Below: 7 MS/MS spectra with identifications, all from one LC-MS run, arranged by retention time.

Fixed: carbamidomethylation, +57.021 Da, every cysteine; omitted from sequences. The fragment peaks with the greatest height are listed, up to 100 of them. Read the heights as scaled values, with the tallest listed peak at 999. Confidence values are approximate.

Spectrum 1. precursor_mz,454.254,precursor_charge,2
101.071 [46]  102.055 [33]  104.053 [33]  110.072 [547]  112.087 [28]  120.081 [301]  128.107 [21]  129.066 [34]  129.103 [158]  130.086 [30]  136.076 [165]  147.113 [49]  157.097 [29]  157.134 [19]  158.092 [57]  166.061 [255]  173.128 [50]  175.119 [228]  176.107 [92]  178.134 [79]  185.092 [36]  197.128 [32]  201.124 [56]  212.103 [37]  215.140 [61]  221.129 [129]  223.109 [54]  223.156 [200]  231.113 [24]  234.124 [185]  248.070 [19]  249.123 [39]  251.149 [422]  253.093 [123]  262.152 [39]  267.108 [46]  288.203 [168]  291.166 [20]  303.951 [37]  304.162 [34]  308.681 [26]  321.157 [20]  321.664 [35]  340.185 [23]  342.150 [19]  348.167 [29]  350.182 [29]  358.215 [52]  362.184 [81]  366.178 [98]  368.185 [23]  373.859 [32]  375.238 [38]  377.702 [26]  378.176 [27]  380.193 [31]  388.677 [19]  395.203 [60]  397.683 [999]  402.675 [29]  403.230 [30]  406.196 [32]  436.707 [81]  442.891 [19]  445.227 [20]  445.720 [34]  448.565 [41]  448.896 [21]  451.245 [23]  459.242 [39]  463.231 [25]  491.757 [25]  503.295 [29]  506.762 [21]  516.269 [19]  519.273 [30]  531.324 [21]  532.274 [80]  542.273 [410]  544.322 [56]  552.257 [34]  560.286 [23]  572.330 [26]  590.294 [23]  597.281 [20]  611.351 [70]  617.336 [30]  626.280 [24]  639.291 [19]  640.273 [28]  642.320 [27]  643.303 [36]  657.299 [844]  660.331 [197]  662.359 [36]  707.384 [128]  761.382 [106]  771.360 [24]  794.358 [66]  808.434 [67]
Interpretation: VTYQQLR 90%
Intensity explained: 12%; Precursor neutral mass: 906.493 Da
What each peak is: 101.07 is immonium Q, 112.09 is immonium R-17, 136.08 is immonium Y, 158.09 is y1-17, 173.13 is a2, 175.12 is y1, 201.12 is b2, 288.20 is y2, 544.32 is y4, 707.38 is y5, 808.43 is y6
Probable co-eluting peptide: LHDFGYR (2+), giving 251.15 is b2, 366.18 is b3, 395.20 is y3, 542.27 is y4, 657.30 is y5, 794.36 is y6

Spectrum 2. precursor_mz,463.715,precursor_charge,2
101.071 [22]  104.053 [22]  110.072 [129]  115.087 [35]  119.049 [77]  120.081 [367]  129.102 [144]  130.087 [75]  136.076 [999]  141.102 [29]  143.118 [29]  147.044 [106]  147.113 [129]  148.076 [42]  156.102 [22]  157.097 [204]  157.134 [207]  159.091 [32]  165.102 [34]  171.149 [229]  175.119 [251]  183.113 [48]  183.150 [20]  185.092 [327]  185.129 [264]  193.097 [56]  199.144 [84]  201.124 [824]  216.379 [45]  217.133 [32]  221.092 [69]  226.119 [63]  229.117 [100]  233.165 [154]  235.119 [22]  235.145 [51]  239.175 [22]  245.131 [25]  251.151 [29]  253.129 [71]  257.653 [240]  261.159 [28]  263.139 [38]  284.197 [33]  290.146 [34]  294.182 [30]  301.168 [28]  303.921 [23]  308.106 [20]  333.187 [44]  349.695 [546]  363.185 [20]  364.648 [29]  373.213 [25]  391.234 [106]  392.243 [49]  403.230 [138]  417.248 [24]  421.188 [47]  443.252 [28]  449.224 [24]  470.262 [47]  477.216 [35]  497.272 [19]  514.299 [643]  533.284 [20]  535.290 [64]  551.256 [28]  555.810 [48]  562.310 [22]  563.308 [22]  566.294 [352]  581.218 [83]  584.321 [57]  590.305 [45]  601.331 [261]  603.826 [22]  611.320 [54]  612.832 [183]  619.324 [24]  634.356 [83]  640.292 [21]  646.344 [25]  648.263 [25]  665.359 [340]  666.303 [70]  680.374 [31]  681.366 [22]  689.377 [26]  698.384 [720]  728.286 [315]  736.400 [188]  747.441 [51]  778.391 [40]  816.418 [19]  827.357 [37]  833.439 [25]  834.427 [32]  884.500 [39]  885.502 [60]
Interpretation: VVFCMDR 90%
Intensity explained: 13%; Precursor neutral mass: 925.415 Da
What each peak is: 104.05 is immonium M, 120.08 is immonium F, 171.15 is a2, 175.12 is y1, 199.14 is b2, 290.15 is y2, 364.65 is y5(2+), 421.19 is y3, 581.22 is y4, 728.29 is y5, 827.36 is y6
Probable co-eluting peptide: YGGPQHIVGSPFK (3+), giving 147.11 is y1, 221.09 is b2, 294.18 is y2, 391.23 is y3, 535.29 is y5, 634.36 is y6, 747.44 is y7, 884.50 is y8

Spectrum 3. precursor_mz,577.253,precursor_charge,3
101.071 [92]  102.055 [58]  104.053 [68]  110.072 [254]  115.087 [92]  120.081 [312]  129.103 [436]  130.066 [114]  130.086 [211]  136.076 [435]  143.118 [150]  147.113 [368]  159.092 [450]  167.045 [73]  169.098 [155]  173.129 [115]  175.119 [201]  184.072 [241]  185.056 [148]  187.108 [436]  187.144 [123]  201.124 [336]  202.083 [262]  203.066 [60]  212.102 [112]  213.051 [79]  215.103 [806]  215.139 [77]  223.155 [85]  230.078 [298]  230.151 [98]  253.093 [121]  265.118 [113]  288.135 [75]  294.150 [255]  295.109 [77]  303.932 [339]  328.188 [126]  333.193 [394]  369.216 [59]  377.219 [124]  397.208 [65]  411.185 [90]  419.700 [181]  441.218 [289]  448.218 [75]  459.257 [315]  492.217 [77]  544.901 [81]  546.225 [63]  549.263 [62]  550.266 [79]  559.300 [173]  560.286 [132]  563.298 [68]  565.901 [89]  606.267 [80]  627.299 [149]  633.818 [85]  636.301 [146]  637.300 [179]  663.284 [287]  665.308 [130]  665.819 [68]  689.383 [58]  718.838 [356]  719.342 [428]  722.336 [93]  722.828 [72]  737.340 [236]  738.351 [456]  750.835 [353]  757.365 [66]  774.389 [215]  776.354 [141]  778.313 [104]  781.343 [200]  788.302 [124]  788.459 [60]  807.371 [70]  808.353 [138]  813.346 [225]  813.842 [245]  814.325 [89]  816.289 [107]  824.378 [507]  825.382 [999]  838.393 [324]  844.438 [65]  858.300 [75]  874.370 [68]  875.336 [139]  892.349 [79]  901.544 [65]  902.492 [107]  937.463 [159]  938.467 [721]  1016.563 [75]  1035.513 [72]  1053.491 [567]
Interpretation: NDGNYRGDPNWFM[Oxidation]K 99%
Intensity explained: 33%; Precursor neutral mass: 1728.737 Da
What each peak is: 104.05 is immonium M, 120.08 is immonium F, 129.10 is y1-18, 130.09 is y1-17, 136.08 is immonium Y, 147.11 is y1, 159.09 is immonium W, 202.08 is a2, 213.05 is b2-17, 230.08 is b2, 230.15 is y2-64, 294.15 is y2, 377.22 is y3-64, 411.19 is y6-17(2+), 419.70 is y6(2+), 441.22 is y3, 563.30 is y4-64, 627.30 is y4, 665.31 is y10(2+), 718.84 is y12-64(2+), 719.34 is y12-64(2+) M+1, 750.84 is y12(2+), 776.35 is y13-64(2+), 808.35 is y13(2+), 838.39 is y6, 875.34 is b8-17, 892.35 is b8
Probable co-eluting peptide: VDLSTSTDWK (2+), giving 215.10 is b2, 328.19 is b3, 333.19 is y2, 448.22 is y3, 636.30 is y5, 824.38 is y7, 937.46 is y8

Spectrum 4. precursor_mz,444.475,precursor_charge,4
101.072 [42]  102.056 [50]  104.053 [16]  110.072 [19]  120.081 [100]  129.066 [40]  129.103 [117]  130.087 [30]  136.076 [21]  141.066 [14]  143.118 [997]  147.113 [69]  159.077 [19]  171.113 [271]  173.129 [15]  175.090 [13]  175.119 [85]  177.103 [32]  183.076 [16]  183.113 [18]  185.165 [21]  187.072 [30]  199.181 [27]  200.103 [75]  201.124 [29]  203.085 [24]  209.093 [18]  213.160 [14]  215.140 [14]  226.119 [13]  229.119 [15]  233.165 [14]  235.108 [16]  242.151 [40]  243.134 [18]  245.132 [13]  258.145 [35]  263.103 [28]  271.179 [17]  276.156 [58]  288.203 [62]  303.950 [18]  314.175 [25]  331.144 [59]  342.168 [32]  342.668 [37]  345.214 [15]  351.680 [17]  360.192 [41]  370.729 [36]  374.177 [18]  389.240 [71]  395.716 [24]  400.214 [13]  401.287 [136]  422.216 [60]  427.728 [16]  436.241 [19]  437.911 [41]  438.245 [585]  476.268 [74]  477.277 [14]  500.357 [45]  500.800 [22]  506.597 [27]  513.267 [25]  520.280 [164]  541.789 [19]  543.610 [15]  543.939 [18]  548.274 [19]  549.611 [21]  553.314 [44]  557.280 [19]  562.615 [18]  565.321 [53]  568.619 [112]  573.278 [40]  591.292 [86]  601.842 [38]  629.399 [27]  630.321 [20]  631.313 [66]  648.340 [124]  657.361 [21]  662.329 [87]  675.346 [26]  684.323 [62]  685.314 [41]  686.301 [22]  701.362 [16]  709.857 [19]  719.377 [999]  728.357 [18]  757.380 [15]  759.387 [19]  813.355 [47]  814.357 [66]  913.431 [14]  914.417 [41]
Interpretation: AGEVERDLDKADGMIR 90%
Intensity explained: 13%; Precursor neutral mass: 1773.871 Da
What each peak is: 101.07 is a2, 102.06 is immonium E, 104.05 is immonium M, 129.07 is b2, 175.12 is y1, 271.18 is y2-17, 288.20 is y2, 395.72 is y7(2+), 476.27 is y4, 506.60 is y13(3+), 548.27 is b10-18(2+), 549.61 is y14(3+), 557.28 is b10(2+), 568.62 is y15(3+), 573.28 is y5-18, 591.29 is y5, 662.33 is y6, 709.86 is y12(2+), 759.39 is y13(2+)

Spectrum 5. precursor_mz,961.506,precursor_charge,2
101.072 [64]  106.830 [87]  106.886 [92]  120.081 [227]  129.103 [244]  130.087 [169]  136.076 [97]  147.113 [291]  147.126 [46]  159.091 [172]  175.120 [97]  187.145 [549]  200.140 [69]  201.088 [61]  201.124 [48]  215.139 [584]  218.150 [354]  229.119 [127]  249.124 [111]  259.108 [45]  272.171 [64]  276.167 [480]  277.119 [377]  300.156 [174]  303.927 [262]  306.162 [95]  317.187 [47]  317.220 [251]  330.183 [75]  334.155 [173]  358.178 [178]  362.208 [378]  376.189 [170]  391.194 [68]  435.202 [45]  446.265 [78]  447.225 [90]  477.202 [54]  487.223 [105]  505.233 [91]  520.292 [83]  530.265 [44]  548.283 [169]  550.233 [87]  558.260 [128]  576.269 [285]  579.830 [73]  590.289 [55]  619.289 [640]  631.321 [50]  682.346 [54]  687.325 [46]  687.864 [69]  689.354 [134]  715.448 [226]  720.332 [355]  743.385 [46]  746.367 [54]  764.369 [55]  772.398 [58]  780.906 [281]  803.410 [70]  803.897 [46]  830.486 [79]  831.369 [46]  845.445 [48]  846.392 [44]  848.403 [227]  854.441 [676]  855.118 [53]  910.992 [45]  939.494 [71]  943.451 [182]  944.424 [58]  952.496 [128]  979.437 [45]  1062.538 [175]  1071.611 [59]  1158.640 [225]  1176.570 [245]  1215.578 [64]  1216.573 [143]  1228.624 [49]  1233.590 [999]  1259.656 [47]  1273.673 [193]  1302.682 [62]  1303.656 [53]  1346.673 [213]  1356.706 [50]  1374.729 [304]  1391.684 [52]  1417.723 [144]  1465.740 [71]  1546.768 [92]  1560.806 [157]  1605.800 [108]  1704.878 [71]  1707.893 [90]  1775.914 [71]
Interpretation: TIFWTDSQLDRIEVAK 99%
Intensity explained: 50%; Precursor neutral mass: 1920.997 Da
What each peak is: 101.07 is immonium Q, 120.08 is immonium F, 129.10 is y1-18, 130.09 is y1-17, 147.11 is y1, 159.09 is immonium W, 187.15 is a2, 200.14 is y2-18, 201.12 is y2-17, 215.14 is b2, 218.15 is y2, 229.12 is int LD, 300.16 is int EVA, 306.16 is int FW-28, 317.22 is y3, 334.16 is int FW, 362.21 is b3, 435.20 is int FWT, 446.27 is y4, 520.29 is a4, 548.28 is b4, 550.23 is int FWTD, 579.83 is y10(2+), 631.32 is b5-18, 682.35 is b11(2+), 687.86 is y12(2+), 715.45 is y6, 764.37 is b6, 772.40 is y13-17(2+), 780.91 is y13(2+), 803.41 is b13(2+), 830.49 is y7, 845.45 is y14-18(2+), 854.44 is y14(2+), 910.99 is y15(2+), 952.50 is precursor-18(2+), 979.44 is b8, 1071.61 is y9, 1158.64 is y10, 1273.67 is y11, 1356.71 is y12-18, 1374.73 is y12, 1560.81 is y13, 1605.80 is b13, 1704.88 is b14, 1707.89 is y14, 1775.91 is b15

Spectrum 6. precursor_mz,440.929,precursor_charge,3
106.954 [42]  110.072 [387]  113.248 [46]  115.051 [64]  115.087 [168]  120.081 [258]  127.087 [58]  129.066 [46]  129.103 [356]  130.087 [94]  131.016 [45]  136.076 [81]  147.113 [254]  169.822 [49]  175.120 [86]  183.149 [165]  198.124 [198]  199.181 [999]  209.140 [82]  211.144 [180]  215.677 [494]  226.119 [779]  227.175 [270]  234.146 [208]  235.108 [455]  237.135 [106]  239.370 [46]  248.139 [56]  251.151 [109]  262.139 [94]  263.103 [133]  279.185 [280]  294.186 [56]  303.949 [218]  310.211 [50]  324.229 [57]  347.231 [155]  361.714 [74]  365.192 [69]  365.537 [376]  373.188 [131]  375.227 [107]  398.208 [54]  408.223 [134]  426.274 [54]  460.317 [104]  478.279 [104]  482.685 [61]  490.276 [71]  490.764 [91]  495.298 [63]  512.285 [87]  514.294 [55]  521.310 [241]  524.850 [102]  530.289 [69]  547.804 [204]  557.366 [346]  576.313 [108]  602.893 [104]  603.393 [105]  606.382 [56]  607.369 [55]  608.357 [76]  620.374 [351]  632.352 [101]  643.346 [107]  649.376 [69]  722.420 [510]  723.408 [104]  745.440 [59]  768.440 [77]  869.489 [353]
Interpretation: LLPQFPLHLDK 99%
Intensity explained: 40%; Precursor neutral mass: 1319.765 Da
What each peak is: 110.07 is immonium H, 120.08 is immonium F, 129.10 is y1-18, 130.09 is y1-17, 147.11 is y1, 199.18 is a2, 227.18 is b2, 262.14 is y2, 324.23 is b3, 361.71 is y6(2+), 365.54 is y9(3+), 373.19 is int PQF, 375.23 is y3, 490.28 is y8-18(2+), 490.76 is y8-17(2+), 512.29 is y4, 547.80 is y9(2+), 576.31 is int PLHLD, 722.42 is y6, 869.49 is y7

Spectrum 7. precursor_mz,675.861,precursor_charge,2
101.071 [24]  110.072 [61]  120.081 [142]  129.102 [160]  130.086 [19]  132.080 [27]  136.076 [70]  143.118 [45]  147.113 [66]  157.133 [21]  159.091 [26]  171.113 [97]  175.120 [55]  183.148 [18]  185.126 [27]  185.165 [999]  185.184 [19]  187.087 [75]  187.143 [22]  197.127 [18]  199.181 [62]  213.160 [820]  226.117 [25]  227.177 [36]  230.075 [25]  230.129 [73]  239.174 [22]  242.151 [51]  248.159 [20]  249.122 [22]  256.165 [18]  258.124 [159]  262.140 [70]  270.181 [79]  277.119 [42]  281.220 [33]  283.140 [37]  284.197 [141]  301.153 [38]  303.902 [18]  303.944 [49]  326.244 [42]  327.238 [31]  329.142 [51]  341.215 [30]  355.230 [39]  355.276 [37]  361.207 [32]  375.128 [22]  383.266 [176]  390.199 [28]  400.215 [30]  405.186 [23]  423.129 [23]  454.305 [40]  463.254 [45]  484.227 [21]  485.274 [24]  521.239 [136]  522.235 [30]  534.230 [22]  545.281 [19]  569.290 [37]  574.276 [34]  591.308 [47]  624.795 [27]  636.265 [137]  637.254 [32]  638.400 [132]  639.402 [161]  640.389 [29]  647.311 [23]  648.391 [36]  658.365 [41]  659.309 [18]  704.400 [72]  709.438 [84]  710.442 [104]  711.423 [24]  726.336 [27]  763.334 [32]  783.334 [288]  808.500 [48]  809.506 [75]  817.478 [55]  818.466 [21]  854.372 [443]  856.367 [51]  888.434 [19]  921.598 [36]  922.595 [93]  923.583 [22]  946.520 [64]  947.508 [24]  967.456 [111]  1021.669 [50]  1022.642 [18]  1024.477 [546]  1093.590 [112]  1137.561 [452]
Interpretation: AWFELIQGSATK 90%
Intensity explained: 14%; Precursor neutral mass: 1349.707 Da
What each peak is: 101.07 is immonium Q, 120.08 is immonium F, 129.10 is y1-18, 130.09 is y1-17, 147.11 is y1, 159.09 is immonium W, 230.13 is a2, 248.16 is y2, 258.12 is b2, 405.19 is b3, 463.25 is y5, 534.23 is b4, 574.28 is y6-17, 591.31 is y6, 647.31 is b5, 704.40 is y7, 817.48 is y8, 946.52 is y9, 1093.59 is y10
Probable co-eluting peptide: VIIGLAFDCVDK (2+), giving 213.16 is b2, 262.14 is y2, 326.24 is b3, 361.21 is y3, 383.27 is b4, 521.24 is y4, 636.27 is y5, 783.33 is y6, 854.37 is y7, 967.46 is y8, 1024.48 is y9, 1137.56 is y10

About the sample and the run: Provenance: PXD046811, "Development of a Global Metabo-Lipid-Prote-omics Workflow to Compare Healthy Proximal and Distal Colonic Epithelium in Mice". The origin of the sample is Mus musculus. MTBE/MeOH/NH4Cl extraction; protein pellet lysed in urea, reduced, alkylated, trypsin digested, C18 desalted; nanoLC Q Exactive HF-X, DDA, positive mode. For digestion, trypsin was used. Spectra from Q Exactive HF-X, fragmentation method HCD.